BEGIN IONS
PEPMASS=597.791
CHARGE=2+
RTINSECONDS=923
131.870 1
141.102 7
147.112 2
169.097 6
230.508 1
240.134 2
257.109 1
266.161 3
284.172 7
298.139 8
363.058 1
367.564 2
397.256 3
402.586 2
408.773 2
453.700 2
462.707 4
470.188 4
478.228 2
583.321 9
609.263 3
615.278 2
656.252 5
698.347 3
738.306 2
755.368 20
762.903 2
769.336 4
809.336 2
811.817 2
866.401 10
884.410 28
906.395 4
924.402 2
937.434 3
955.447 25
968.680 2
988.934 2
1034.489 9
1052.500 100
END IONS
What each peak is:
147.11: y1 +K
284.17: y2 +H
397.26: y3 +I
583.32: y5 +GE
698.35: y6 +D
755.37: y7 +G
884.41: y8 +E
955.45: y9 +A
478.23: y9++
1052.50: y10 +P
240.13: b3 +AAP
266.16: y2-H2O
866.40: y8-H2O
937.43: y9-H2O
1034.49: y10-H2O
141.10: internal AP-CO
169.10: internal AP
298.14: internal PAE
470.19: internal PAEGD
Leading candidate: AAPAEGDGEIHK
Posterior probability: 99%
Other possibilities: n/a
Chemical formula: C50H79N15O19
Calculated mass: 1193.5677 Da
Explained intensity: 84%
From protein: 2-oxoglutarate dehydrogenase E1 component (odhA, P0C601)
Protein positions: 907-918
Taxon: Staphylococcus aureus
Precursor neutral mass: 1193.567 Da

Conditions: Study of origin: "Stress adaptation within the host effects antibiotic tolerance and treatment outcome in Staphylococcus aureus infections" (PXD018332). Sample species: Staphylococcus aureus. The study asks how host-mediated stress (acidic pH, neutrophils, murine abscesses) and antibiotic treatment promote antibiotic-tolerant persisters in Staphylococcus aureus. Proteomics of insoluble protein fractions was used to link protein aggregation with dormancy and regrowth. Insoluble protein fraction digested with trypsin by microwave-assisted digestion (60°C, 30 min), dried, dissolved in 0.1% formic acid; nanoAcquity UPLC coupled to Q Exactive, HCD fragmentation. Sample details: extract: insoluble protein fraction, trypsin digest. Enzyme: trypsin. The instrument was Q Exactive.